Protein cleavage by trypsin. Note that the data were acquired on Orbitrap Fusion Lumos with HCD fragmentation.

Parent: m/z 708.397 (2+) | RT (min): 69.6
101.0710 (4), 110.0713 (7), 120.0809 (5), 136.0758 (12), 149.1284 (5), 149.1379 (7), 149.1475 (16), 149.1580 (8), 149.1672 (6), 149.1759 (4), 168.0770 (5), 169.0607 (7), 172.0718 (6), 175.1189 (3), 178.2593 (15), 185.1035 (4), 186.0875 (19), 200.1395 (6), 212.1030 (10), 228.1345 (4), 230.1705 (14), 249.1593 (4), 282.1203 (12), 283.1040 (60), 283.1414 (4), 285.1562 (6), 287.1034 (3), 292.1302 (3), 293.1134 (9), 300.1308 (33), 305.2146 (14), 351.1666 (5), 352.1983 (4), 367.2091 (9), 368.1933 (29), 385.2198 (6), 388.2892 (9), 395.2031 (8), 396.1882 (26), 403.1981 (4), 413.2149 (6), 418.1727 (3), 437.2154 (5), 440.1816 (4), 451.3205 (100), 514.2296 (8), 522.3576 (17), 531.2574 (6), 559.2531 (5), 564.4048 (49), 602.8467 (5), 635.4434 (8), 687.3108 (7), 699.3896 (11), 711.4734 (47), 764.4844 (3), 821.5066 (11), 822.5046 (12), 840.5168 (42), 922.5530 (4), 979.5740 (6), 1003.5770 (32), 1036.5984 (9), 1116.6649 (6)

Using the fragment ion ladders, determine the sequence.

Neutral mass 1414.779 Da (precursor m/z 708.397, 2+).

y series, read from the C-terminus, starting from water plus a proton (19.018):
y1 451.3205: +432.3027 = K(+304.21)
y2 564.4048: +113.0843 = L/I
y3 711.4734: +147.0686 = F
y4 840.5168: +129.0434 = E
y5 1003.5770: +163.0602 = Y
y6 1116.6649: +113.0879 = L/I
From the end of the y ladder to the whole peptide (MH+): 299.12 = an open gap

b ions, from the N-terminus, starting at a proton (1.007):
b2 186.0875: +185.0802 = a gap, perhaps A + N, or G + Q
b3 300.1308: +114.0433 = N
b4 413.2149: +113.0841 = L/I

Combined: [185.0802 Da]NLYEFLK[TMTpro]. These steps give only the mass of each gap. Leu and Ile weigh the same, so both are written L.

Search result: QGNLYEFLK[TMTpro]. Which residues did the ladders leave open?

- QG: calculated 185.080, observed 185.0802
Whole peptide: calculated 1414.778 Da, measured 1414.779.

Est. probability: 0.99
Interpreted peaks:
  451.3205 y1+
  564.4048 y2+
  711.4734 y3+
  840.5168 y4+
  1003.5770 y5+
  1116.6649 y6+
  186.0875 b2+
  300.1308 b3+
  413.2149 b4+
  822.5046 y4-H2O+
  168.0770 b2-H2O+
  169.0607 b2-NH3+
  282.1203 b3-H2O+
  283.1040 b3-NH3+
  395.2031 b4-H2O+
  396.1882 b4-NH3+
  559.2531 b5-NH3+
  687.3108 b6-H2O+
  101.0710 a1+
  385.2198 a4+
  699.3896 p-H2O++
  172.0718 int. GN
  200.1395 int. NL-CO
  228.1345 int. NL
  285.1562 int. GNL
  293.1134 int. YE
  440.1816 int. YEF
  120.0809 Imm-F
  136.0758 Imm-Y
  305.2146 cleaved tag